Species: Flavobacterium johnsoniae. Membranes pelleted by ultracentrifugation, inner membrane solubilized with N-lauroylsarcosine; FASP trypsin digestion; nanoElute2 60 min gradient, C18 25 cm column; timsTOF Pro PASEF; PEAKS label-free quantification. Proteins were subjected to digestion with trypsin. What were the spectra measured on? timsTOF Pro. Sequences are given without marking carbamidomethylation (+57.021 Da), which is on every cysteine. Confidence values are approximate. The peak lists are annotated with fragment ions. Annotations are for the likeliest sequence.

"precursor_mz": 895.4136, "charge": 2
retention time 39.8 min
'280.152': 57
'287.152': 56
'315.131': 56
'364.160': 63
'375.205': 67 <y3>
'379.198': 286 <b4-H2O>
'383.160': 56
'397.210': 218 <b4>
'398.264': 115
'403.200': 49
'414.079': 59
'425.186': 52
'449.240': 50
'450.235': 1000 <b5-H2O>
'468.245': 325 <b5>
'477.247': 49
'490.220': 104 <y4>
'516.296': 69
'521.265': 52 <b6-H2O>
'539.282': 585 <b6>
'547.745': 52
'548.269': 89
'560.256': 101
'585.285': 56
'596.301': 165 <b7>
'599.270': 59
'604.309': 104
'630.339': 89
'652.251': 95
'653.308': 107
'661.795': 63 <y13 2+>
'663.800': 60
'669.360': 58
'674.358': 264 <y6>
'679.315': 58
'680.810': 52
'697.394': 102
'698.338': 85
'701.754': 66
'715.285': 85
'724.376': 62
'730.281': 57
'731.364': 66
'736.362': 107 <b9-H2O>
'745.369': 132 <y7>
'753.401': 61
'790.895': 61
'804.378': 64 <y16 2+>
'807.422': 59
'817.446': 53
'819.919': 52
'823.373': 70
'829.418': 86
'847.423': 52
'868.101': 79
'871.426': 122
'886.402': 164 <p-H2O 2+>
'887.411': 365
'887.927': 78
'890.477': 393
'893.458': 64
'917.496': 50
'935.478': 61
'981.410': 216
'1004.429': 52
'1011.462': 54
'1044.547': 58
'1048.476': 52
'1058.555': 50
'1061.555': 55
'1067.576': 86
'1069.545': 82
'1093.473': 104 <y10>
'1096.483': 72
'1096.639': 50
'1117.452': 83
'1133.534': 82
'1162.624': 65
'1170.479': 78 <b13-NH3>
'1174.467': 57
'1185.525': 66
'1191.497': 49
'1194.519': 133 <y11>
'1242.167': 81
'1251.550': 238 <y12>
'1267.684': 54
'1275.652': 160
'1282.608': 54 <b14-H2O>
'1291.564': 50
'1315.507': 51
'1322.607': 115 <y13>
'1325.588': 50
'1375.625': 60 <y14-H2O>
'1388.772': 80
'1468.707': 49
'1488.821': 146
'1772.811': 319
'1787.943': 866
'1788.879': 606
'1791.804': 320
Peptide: [Gln->pyro-Glu]-QAITAAGTGCMAALDAER (confidence 99%)
PTMs: cyclisation to pyroglutamate on the N-terminus
Chemical formula: C72H120N22O27S2
Error: -0.5 ppm
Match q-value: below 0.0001